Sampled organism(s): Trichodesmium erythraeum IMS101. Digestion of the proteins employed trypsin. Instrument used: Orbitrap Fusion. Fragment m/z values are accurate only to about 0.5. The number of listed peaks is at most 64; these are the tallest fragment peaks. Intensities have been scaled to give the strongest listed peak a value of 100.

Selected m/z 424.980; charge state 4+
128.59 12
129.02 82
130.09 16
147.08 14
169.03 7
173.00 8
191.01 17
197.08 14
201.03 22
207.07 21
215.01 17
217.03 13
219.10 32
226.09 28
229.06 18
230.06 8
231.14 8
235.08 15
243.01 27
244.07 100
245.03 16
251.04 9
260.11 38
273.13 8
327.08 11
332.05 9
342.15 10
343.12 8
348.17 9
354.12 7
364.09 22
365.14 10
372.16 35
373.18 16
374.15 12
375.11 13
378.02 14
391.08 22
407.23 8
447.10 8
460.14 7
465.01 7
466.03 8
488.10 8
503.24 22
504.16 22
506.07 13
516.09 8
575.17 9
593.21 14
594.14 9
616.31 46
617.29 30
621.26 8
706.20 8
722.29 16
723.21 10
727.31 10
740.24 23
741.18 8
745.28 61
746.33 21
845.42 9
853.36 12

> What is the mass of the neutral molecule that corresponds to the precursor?
From (m/z − 1.00728) × 4 we get 1695.891 Da.

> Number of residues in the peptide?
14 residues in total.

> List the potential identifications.
IKFDDSFVEIMKPK
Conf.: 99%

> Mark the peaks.
147.08 y(1), 244.07 y(2), 372.16 y(3), 503.24 y(4), 616.31 y(5), 745.28 y(6), 706.20 b(6), 853.36 b(7), 129.02 y(1)-H2O, 226.09 y(2)-H2O, 727.31 b(12)^2 or y(6)-H2O, 746.33 y(6)+i

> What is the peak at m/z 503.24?
The peak at m/z 503.24 is y(4): the last 4 residues (MKPK), charge 1+.

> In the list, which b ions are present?
b6 and b7.

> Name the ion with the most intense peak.
At m/z 244.07 the ion is y(2), which denotes the last 2 residues (PK), charge 1+.

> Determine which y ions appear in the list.
y1, y2, y3, y4, y5 and y6.